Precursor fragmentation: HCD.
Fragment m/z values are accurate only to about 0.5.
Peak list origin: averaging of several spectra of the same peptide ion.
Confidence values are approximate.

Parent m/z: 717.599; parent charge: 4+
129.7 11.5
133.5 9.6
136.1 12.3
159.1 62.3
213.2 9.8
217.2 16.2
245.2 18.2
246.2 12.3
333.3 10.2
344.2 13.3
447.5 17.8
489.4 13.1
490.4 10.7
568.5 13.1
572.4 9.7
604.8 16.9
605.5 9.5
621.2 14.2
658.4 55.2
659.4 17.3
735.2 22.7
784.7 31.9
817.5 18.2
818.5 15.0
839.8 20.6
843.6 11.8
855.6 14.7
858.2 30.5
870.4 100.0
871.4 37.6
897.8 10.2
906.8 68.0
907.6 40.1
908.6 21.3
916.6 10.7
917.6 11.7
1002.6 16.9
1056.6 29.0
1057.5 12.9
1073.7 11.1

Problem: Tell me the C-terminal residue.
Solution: K = lysine.

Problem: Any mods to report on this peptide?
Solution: Modifications to report: none.

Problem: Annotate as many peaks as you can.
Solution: 159.1 imm W, 246.2 y2, 333.3 y3, 572.4 y15 3+, 604.8 y16 3+, 621.2 y11 2+, 658.4 b6, 659.4 b6 iso1, 735.2 y13 2+, 784.7 y14 2+, 855.6 y8, 858.2 y15 2+, 870.4 b8, 871.4 b8 iso1, 906.8 y16 2+, 1002.6 y9, 1056.6 b9, 1057.5 b9 iso1

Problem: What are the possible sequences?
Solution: RPSSDDPDWPFVLDTHFSANHLSVK [99%]

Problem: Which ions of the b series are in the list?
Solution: b6, b8 and b9.

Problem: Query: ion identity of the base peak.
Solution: m/z 870.4 is b8: the first 8 residues (RPSSDDPD), charge 1+.